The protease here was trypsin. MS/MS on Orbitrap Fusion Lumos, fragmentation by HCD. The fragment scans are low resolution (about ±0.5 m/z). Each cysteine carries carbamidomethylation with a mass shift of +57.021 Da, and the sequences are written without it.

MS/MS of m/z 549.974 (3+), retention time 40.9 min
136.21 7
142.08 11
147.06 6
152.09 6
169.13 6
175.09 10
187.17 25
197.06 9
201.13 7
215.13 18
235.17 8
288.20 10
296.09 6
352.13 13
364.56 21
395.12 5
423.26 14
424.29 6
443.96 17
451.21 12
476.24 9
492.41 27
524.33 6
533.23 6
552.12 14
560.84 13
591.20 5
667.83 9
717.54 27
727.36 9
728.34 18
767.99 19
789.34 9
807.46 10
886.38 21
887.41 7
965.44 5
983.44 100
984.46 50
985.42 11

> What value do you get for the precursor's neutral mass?
The expression (m/z − 1.00728) × 3 evaluates to 1646.900 Da.

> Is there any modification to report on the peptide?
The answer is no.

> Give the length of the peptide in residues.
15 residues long.

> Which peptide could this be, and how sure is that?
LTVTLHPPPTDSTLR
Confidence in the match: 99%
Next best: n/a

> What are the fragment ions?
m/z 175.09: y1
m/z 288.20: y2
m/z 476.24: y4
m/z 591.20: y5
m/z 789.34: y7
m/z 395.12: y7^2
m/z 886.38: y8
m/z 443.96: y8^2
m/z 983.44: y9
m/z 492.41: y9^2
m/z 560.84: y10^2
m/z 667.83: y12^2
m/z 717.54: y13^2
m/z 767.99: y14^2
m/z 215.13: b2
m/z 965.44: y9-H2O
m/z 197.06: b2-H2O
m/z 728.34: b14-H2O^2
m/z 187.17: a2
m/z 887.41: y8 M+1
m/z 984.46: y9 M+1

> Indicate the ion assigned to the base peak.
At m/z 983.44: y9, corresponding to the last 9 residues (PPPTDSTLR), charge 1+.

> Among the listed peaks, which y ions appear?
y1, y2, y4, y5, y7, y8, y9, y10, y12, y13 and y14.

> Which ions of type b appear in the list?
b2.

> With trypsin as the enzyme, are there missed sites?
No.